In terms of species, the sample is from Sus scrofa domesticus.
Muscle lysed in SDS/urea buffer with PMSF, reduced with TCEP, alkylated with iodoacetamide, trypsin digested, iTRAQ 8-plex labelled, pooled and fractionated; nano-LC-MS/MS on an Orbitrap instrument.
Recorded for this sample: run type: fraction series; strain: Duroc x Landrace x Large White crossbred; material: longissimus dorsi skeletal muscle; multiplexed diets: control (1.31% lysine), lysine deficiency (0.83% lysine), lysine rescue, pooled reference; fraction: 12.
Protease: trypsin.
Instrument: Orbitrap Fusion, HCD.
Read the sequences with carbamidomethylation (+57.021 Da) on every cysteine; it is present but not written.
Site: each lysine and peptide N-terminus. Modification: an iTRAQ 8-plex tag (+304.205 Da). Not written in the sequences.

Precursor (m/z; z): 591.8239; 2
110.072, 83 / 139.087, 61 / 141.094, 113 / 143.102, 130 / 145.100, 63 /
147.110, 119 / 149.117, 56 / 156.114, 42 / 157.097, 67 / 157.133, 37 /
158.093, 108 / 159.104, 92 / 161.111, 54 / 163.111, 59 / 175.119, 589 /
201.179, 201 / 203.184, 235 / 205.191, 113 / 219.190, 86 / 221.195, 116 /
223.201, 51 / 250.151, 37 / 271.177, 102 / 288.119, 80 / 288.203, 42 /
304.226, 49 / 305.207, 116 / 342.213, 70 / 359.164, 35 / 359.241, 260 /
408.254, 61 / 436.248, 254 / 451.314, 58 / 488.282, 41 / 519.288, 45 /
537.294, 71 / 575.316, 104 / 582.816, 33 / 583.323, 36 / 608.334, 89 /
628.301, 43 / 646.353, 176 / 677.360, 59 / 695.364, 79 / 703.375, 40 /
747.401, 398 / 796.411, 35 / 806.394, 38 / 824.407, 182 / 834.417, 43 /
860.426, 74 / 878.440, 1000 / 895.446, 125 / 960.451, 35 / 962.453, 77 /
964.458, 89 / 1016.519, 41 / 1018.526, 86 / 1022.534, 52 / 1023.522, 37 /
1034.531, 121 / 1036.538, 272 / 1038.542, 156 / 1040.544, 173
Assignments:
158.093 y(1)-NH3
175.119 y(1)
271.177 y(2)-NH3
288.119 int. ASE
288.203 y(2)
342.213 y(3)-NH3
359.241 y(3)
408.254 a(1)
436.248 b(1)
488.282 y(4)
519.288 b(2)-H2O
537.294 b(2)
575.316 y(5)
582.816 p-H2O(2+)
583.323 p-NH3(2+)
608.334 b(3)
646.353 y(6)
677.360 b(4)-H2O
695.364 b(4)
747.401 y(7)
796.411 a(5)
806.394 b(5)-H2O
824.407 b(5)
895.446 b(6)
Top hit: MTASEALR
Certainty: 0.99
Modifications: only the fixed ones | Molecular formula: C42[13C]7H87N14[15N]O16S | Calculated mass: 1181.6381 Da | Precursor mass error: -4.1 ppm | Matched intensity: 41% | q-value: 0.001 | Neutral mass: 1181.633 Da | Residues the ladder does not order: none